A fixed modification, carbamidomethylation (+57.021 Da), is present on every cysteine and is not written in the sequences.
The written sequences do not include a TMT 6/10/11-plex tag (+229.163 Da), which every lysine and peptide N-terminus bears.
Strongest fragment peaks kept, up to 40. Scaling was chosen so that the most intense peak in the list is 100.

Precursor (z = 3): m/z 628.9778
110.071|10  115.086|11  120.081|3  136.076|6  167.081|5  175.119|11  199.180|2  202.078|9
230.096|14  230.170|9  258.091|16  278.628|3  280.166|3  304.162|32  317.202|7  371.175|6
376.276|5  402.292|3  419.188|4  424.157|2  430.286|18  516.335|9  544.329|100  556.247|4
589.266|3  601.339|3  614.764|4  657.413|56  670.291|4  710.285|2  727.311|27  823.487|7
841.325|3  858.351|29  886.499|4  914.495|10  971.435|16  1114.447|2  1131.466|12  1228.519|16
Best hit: SLNIPCLMGNHDER
Probability correct: 99%
Modified residues: only the fixed ones | Molecular formula: C75[13C]4H130N23[15N]O25S2 | Monoisotopic mass: 1883.9185 Da | Error: -3.7 ppm | Backbone bonds with an ion: 13 of 13 | Protein: Metallophosphoesterase (EU348_15630, A0A411DQ94) | Residues: 54-67
Explained peaks:
y1: 175.119
y2: 304.162
y3: 419.188
y4: 556.247
y4^2+: 278.628
y5: 670.291
y6: 727.311
y7: 858.351
y8: 971.435
y9: 1131.466
y10: 1228.519
y10^2+: 614.764
b1: 317.202
b2: 430.286
b3: 544.329
b4: 657.413
b6: 914.495
y6-NH3: 710.285
y7-NH3: 841.325
y9-NH3: 1114.447
a2: 402.292
a3: 516.335
a6: 886.499
internal-PC-CO: 230.096
internal-PC: 258.091
internal-IPC: 371.175
internal-GNHD: 424.157
Imm-H: 110.071
whole tag: 230.170

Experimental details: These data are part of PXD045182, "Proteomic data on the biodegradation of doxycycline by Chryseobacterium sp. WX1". Origin (species): Chryseobacterium sp. P567. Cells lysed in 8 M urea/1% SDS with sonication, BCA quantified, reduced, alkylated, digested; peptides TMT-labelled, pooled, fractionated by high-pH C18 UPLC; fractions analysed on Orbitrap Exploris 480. The sample: strain: WX1; material: cells; time: 24 h; medium: doxycycline degradation medium. The protein sample was treated with trypsin for digestion. The measurements used Orbitrap Exploris 480 as the mass spectrometer and HCD for fragmentation.